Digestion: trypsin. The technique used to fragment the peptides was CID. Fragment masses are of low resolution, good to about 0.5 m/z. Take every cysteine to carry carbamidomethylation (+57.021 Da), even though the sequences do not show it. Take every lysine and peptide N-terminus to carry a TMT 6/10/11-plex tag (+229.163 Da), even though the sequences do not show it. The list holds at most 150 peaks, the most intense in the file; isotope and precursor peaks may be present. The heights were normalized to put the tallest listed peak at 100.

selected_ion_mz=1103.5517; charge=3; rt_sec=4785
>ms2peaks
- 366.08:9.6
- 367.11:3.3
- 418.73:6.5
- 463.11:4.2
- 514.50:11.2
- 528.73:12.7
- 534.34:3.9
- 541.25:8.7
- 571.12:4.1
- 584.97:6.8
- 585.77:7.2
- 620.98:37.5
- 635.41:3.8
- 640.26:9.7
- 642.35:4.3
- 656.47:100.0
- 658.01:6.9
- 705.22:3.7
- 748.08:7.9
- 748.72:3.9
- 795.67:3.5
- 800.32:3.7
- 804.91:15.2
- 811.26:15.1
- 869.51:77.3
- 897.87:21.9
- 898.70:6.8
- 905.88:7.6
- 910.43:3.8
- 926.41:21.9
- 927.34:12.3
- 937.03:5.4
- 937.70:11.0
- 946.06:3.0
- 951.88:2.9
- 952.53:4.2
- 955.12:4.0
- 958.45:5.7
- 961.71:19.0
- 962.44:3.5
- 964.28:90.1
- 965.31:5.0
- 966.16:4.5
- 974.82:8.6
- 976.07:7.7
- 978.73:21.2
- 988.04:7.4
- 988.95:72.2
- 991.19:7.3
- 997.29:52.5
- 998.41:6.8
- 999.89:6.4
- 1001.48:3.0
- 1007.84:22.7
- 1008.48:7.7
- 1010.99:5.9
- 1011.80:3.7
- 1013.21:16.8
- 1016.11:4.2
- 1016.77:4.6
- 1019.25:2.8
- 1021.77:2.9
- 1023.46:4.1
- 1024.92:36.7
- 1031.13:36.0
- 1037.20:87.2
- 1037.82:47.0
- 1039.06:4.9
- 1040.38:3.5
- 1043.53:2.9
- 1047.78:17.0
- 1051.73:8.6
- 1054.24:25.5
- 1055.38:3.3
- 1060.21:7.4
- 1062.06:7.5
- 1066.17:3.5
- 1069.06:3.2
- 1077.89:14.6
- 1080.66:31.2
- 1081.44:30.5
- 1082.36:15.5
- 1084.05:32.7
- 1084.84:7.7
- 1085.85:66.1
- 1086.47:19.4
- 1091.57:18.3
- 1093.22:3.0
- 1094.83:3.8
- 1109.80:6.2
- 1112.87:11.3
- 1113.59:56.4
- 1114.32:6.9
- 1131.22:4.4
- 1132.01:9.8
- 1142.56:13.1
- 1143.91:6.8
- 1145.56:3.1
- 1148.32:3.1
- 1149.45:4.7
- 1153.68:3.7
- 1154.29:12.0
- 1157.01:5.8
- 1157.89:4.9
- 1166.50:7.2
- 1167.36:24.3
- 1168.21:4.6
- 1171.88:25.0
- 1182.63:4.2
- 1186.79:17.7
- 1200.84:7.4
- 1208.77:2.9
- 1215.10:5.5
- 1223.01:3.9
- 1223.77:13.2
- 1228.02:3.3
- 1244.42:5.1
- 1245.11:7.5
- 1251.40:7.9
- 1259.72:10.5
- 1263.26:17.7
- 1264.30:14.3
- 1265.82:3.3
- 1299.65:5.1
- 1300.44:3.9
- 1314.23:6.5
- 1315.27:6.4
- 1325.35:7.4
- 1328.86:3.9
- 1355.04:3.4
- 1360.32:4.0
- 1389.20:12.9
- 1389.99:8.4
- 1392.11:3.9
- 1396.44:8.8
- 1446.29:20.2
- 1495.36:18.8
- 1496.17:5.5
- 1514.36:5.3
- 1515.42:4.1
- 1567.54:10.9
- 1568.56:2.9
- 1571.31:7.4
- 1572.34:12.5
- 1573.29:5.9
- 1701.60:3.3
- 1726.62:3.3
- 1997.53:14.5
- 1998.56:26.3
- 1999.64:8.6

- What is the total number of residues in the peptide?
  Peptide length = 30 residues.

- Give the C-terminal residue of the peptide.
  Residue: leucine or isoleucine (L/I).

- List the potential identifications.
  RPSHEGYLAAPSLEGPGPDGDGQMQLVTSL
Estimated confidence: confident
Other contenders: nothing close

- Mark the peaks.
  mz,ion
528.73,b7^2
620.98,b9^2
642.35,y6-H2O
656.47,b10^2
804.91,b13^2
869.51,b14^2
897.87,b15^2
937.70,b16-H2O^2
964.28,b26^3
974.82,b17^2
997.29,b27^3
1031.13,b28^3
1091.57,y10
1109.80,b20^2
1167.36,b21^2
1186.79,b22-H2O^2
1223.77,b9-NH3
1259.72,b23^2
1325.35,b24^2
1389.20,b25^2
1495.36,b27^2

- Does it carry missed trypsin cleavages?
  No missed sites.

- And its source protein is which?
  Adhesion G protein-coupled receptor L1 (Adgrl1, Q80TR1), residues 1437 to 1466.

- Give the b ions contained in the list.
  b7, b9, b10, b13, b14, b15, b17, b20, b21, b23, b24, b25, b26, b27 and b28.

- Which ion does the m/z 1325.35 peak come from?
  The ion b24^2 gives the peak at m/z 1325.35; it corresponds to the first 24 residues (RPSHEGYLAAPSLEGPGPDGDGQM), charge 2+.